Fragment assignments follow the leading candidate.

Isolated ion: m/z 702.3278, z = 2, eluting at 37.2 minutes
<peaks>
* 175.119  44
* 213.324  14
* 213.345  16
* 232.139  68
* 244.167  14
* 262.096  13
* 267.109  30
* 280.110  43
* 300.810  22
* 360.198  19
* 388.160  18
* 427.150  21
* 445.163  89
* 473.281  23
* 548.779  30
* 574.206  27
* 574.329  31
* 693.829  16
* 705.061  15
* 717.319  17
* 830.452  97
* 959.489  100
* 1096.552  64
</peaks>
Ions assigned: y1 175.12 | y2 232.14 | y3 360.20 | y4 473.28 | y5 574.33 | y7 830.45 | y8 959.49 | y9 1096.55 | y9(2+) 548.78 | b3 445.16 | b4 574.21 | b3-H2O 427.15 | a2 280.11 | internal HE 267.11
Putative peptide: C[Carbamidomethyl]FHEQQTLQGR
Est. probability: 99%
Competing matches: nothing close
Calculated monoisotopic mass: 1402.6412 Da
Precursor error: -0.1 ppm
Backbone bonds with an ion: 8 of 10
Taxon: Rattus norvegicus

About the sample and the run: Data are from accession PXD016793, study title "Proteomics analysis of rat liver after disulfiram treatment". Species: Rattus norvegicus. Conditions of this sample: strain: Sprague-Dawley; material: liver; treatment: none (standard diet alone); dose: 0 mg/kg body weight; medium: standard diet; time: 12 weeks. enzyme=trypsin. Spectra from Q Exactive, fragmentation method HCD.